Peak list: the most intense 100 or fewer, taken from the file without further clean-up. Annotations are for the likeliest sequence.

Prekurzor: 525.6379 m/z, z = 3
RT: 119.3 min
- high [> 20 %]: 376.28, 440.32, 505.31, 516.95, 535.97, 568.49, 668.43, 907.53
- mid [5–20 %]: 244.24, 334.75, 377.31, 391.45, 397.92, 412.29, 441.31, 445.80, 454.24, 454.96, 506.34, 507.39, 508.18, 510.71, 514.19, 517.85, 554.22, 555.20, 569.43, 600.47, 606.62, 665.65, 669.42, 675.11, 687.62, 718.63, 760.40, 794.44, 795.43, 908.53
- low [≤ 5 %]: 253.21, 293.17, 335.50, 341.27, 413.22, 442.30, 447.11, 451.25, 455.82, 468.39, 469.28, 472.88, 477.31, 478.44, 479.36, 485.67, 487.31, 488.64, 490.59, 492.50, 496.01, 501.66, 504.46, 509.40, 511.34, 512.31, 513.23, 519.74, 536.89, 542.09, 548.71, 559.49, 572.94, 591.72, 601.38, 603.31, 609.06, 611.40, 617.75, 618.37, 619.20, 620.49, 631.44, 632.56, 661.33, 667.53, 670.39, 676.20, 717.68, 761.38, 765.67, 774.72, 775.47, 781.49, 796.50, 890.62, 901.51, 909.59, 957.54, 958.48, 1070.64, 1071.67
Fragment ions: 376.28 (y1+ +K(+229.16)), 505.31 (y2+ +E), 668.43 (y3+ +Y), 334.75 (y3++), 781.49 (y4+ +L), 568.49 (y7++ +PQE), 675.11 (y9++ +NV), 341.27 (b3+ +ILN), 440.32 (b4+ +V), 794.44 (b7+ +PQE), 907.53 (b8+ +L), 454.24 (b8++), 1070.64 (b9+ +Y), 535.97 (b9++), 600.47 (b10++ +E), 487.31 (y2-H2O+), 412.29 (a4+), 377.31 (y1+ 13C), 441.31 (b4+ 13C), 506.34 (y2+ 13C), 669.42 (y3+ 13C), 795.43 (b7+ 13C), 908.53 (b8+ 13C), 1071.67 (b9+ 13C)
Best match: ILNVPQELYEK(+229.16) (prob. 0.99)
Monoisotopic mass: 1573.8918 Da; Mass error: +0.0 ppm; Matched intensity: 59%; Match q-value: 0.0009; Organism: Homo sapiens; Observed mass: 1573.892 Da; Stretches of unproven order: P5-E7

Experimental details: This one is from Homo sapiens. The peptides come from proteins digested with trypsin. Which instrument and fragmentation? Orbitrap Fusion and CID. Low-resolution MS/MS; allow 0.5 m/z on fragment masses.